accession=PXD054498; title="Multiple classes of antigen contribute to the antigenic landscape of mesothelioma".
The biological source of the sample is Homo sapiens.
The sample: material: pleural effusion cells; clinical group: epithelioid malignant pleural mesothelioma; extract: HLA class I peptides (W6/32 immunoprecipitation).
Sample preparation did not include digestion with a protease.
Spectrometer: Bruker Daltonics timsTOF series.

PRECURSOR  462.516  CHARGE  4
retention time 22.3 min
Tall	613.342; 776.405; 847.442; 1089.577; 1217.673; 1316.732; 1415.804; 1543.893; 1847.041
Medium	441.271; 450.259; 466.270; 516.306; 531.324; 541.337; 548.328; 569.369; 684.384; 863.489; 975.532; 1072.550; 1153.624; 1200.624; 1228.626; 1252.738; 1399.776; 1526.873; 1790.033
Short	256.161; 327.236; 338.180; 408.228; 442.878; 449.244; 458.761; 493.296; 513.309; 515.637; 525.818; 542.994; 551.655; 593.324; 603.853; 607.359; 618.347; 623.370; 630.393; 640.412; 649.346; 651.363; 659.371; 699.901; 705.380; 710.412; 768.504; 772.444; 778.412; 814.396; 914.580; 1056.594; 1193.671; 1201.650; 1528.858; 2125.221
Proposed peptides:
1. GFVKVVKNKAYFKRY - 99%
Explained intensity: 68%; Cleavages seen: 13 of 14; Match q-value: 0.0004; Protein's organism: Homo sapiens; Precursor neutral mass: 1846.035 Da
Labelled peaks: 327.24 (int. VKV), 338.18 (y_2+), 449.24 (y_3-NH3+), 466.27 (y_3+), 513.31 (b_5-H2O+), 531.32 (b_5+), 548.33 (y_13+++), 613.34 (y_4+), 630.39 (b_6+), 699.90 (y_11-NH3++), 772.44 (y_12++), 776.41 (y_5+), 847.44 (y_6+), 975.53 (y_7+), 1072.55 (y_8-NH3+), 1089.58 (y_8+), 1217.67 (y_9+), 1316.73 (y_10+), 1415.80 (y_11+), 1526.87 (y_12-NH3+), 1543.89 (y_12+), 1790.03 (y_14+), 1847.04 (p+)